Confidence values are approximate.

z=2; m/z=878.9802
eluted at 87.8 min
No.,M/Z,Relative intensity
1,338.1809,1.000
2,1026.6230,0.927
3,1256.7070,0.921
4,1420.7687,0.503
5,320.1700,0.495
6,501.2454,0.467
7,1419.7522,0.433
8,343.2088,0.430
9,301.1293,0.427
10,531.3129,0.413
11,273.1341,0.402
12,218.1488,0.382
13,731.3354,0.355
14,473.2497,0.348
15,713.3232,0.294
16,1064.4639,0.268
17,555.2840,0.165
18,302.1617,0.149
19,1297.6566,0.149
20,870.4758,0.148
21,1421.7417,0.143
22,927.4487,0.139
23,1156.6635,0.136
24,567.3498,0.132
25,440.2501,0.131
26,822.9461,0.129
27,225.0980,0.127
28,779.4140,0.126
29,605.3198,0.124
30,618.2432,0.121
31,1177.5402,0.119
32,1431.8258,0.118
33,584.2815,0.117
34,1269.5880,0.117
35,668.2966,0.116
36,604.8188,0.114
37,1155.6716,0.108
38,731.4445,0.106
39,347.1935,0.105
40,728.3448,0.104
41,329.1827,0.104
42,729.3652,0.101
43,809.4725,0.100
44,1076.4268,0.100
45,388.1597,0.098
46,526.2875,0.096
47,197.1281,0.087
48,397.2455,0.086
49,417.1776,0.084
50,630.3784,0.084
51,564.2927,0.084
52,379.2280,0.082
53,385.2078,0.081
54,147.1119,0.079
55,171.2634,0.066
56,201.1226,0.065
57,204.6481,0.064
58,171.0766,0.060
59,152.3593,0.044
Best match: ISHYTEPVVTVALEAK, 0.99
Calculated mass: 1755.9407 Da
Mass error: +2.9 ppm
Explained intensity: 71%
Bonds covered: 12 of 15
Observed mass: 1755.946 Da
Order taken from the database: I1-S2, P7-V8, V9-T10
Peak labels:
ion	m/z
y1+	147.1119
y2+	218.1488
y3+	347.1935
y5+	531.3129
y6+	630.3784
y10+	1026.6230
y11+	1155.6716
y12+	1256.7070
y13+	1419.7522
b2+	201.1226
b3+	338.1809
b4+	501.2454
b6+	731.3354
b8+	927.4487
b10++	564.2927
b12+	1297.6566
y3-H2O+	329.1827
b3-H2O+	320.1700
b5-H2O+	584.2815
b6-H2O+	713.3232
b10-H2O++	555.2840
b11-H2O++	604.8188
a4+	473.2497
prec-NH3++	870.4758
internal-PV	197.1281
internal-SH	225.0980
internal-HY-CO	273.1341
internal-HY	301.1293
internal-ALEA	385.2078
internal-SHY	388.1597
internal-PVVT	397.2455
internal-PVVTVA	567.3498
b11-H2O++ M+1	605.3198

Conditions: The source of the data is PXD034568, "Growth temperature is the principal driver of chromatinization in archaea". The sample: organism: Methanomassiliicoccus luminyensis; strain: DSM 25720; material: cells; extract: whole cell extract; time: 10 days growth. The protease used was trypsin. Measured on Q Exactive (HCD).